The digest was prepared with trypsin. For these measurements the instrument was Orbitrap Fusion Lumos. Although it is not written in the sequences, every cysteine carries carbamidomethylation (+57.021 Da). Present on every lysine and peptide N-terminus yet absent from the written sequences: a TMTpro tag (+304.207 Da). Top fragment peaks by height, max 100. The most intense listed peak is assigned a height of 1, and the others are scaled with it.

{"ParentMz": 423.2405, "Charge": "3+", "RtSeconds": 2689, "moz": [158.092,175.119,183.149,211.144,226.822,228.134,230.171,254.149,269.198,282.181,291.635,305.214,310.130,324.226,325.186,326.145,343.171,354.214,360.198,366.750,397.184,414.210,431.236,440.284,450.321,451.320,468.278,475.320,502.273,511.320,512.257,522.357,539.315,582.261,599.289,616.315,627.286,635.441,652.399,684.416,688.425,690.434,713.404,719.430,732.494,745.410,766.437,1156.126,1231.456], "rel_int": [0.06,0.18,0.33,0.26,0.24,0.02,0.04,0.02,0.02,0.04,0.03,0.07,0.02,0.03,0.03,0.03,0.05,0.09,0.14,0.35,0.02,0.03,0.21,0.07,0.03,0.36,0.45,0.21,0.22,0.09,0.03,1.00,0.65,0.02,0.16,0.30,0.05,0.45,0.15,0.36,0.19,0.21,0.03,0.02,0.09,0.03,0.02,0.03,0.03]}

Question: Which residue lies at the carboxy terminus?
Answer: Arginine, written R.

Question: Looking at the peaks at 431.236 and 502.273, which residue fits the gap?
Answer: A residue mass of 71.037, that of alanine (A), matches the observed gap of 71.037.

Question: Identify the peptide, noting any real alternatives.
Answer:
1) YALNAANAR (0.99)

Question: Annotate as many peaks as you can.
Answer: 158.092 y1-NH3 | 175.119 y1 | 305.214 tag ion | 343.171 y3-NH3 | 360.198 y3 | 414.210 y4-NH3 | 431.236 y4 | 440.284 a1 | 468.278 b1 | 502.273 y5 | 511.320 a2 | 539.315 b2 | 599.289 y6-NH3 | 616.315 y6 | 652.399 b3 | 766.437 b4